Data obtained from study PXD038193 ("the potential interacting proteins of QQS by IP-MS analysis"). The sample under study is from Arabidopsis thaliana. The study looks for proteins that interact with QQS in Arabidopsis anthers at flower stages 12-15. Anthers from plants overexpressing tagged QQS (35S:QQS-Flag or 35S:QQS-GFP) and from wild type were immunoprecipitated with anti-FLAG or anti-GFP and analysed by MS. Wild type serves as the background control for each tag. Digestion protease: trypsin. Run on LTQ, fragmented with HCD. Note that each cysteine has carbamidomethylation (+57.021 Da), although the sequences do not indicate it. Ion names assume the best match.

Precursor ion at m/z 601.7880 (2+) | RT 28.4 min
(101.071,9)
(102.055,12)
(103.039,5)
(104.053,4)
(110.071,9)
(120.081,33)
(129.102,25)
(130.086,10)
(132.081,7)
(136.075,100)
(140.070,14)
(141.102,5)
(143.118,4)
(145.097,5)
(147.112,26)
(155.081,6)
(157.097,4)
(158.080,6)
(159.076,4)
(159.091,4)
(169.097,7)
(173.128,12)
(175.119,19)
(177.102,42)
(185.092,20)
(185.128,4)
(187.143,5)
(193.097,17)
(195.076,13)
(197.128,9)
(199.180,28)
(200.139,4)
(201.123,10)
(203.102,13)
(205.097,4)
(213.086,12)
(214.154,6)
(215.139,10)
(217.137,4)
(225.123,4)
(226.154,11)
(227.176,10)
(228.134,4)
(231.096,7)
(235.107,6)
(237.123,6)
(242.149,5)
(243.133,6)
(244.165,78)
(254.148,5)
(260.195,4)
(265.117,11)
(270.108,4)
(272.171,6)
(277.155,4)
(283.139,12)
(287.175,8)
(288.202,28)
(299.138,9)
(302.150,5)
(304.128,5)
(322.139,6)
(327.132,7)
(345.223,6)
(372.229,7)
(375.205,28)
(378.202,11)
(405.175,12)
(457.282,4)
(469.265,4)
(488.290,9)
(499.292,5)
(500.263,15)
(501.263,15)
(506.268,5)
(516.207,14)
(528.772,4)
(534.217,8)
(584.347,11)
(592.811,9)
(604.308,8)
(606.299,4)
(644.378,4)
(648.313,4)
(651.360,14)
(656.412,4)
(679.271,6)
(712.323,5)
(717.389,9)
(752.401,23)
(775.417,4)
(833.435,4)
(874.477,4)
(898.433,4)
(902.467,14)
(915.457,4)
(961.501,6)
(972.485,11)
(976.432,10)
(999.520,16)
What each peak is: a1 102.055, imm M 104.053, y1-H2O 129.102, y1-NH3 130.086, imm Y 136.075, y1 147.112, a2 203.102, b2-H2O 213.086, y2-H2O 226.154, b2 231.096, y2 244.165, b3-H2O 270.108, TGY-H2O internal 304.128, TGY internal 322.139, y3 375.205, TYI internal 378.202, y4 488.290, b5-H2O 534.217, y5 651.360, y6 752.401, y7-NH3 898.433, y7 915.457, y8 972.485
Peptide call: ETGYTYIMPK (probable)
Monoisotopic mass: 1201.5689 Da; Precursor error: -6.2 ppm; Explained intensity: 38%; Backbone bonds with an ion: 8 of 9; Observed mass: 1201.561 Da